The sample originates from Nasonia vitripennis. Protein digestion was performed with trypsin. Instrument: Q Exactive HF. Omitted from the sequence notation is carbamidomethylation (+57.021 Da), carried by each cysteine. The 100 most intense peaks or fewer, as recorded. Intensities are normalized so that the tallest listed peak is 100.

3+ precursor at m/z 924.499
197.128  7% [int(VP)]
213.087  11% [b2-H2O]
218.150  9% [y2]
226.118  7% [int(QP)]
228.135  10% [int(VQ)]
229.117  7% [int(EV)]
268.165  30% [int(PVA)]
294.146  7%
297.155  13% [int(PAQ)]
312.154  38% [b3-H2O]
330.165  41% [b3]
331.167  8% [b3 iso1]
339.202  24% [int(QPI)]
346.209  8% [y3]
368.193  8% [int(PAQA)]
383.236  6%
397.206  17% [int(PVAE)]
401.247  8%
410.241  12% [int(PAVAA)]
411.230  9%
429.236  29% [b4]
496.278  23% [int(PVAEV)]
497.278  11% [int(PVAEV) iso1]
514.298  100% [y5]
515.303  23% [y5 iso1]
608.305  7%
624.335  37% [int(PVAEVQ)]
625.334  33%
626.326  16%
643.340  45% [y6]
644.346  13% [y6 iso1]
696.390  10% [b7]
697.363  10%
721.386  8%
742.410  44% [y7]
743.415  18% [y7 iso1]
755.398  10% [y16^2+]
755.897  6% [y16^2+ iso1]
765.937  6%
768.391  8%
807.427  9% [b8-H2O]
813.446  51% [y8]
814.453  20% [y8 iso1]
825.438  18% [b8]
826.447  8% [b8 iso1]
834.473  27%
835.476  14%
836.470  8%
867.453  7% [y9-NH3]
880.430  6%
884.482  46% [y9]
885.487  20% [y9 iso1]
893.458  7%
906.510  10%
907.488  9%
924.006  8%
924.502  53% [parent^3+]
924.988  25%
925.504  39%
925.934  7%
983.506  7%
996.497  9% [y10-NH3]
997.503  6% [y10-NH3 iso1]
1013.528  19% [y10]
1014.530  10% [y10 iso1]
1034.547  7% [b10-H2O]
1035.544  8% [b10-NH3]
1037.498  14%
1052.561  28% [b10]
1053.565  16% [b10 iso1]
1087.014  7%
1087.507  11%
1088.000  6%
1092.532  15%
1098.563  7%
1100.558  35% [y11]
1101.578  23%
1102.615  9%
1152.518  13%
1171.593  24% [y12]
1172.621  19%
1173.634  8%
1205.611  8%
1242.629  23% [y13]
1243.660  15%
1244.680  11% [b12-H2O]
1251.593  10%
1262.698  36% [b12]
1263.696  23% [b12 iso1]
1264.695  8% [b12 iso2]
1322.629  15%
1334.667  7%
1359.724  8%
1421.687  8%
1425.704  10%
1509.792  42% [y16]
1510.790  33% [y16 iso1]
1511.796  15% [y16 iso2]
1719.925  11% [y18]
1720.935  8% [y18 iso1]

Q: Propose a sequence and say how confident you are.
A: ETVVPVAEVQPIPAVAASEAAVEPAQAK (99%)

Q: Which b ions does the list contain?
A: b3, b4, b7, b8, b10 and b12.

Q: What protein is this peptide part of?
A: Uncharacterized protein (A0A7M7IMA8), residues 162 to 189.

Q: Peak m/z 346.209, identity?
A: The ion y3 gives the peak at m/z 346.209; it corresponds to the last 3 residues (QAK), charge 1+.